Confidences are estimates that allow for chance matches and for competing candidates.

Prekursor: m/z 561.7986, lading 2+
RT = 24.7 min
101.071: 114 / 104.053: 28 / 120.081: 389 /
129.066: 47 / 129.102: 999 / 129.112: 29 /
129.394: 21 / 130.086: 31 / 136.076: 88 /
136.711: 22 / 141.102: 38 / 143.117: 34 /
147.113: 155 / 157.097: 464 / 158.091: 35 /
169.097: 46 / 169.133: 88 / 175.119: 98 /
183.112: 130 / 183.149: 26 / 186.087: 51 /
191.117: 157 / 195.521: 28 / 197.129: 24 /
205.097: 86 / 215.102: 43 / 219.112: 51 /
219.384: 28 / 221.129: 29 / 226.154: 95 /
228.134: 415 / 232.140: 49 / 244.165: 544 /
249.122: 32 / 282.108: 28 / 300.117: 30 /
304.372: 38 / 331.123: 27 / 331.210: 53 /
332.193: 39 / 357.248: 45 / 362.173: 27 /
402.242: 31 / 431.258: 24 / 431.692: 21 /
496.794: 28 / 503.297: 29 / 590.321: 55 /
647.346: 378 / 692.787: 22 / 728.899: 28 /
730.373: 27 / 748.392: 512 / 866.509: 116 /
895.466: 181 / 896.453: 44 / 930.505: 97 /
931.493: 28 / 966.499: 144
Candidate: GVAFTGSTAVGR
Certainty: very strong, 99%
Close rivals: none
Explained intensity: 63%; Protein: Aldehyde dehydrogenase domain-containing protein (PCOR1329_LOCUS9554, A0ABN9QAH9); Neutral mass: 1121.583 Da; Residues the ladder does not order: G1-V2
Explained peaks: 120.081 (immonium F); 129.102 (a2); 129.112 (immonium R); 157.097 (b2); 158.091 (y1-NH3); 175.119 (y1); 191.117 (internal AF-CO); 219.112 (internal AF); 221.129 (internal FT-CO); 228.134 (b3); 232.140 (y2); 249.122 (internal FT); 331.210 (y3); 402.242 (y4); 503.297 (y5); 590.321 (y6); 647.346 (y7); 748.392 (y8); 895.466 (y9); 966.499 (y10)

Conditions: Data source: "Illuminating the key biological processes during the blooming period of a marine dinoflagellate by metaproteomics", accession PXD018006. This one is from Prorocentrum donghaiense. Sample details: material: cells (field phytoplankton); setting: coastal sea, dinoflagellate bloom area; extract: tryptic peptides, high-pH reversed-phase fraction. The protease here was trypsin. Spectra were acquired by HCD fragmentation; the instrument was Q Exactive HF.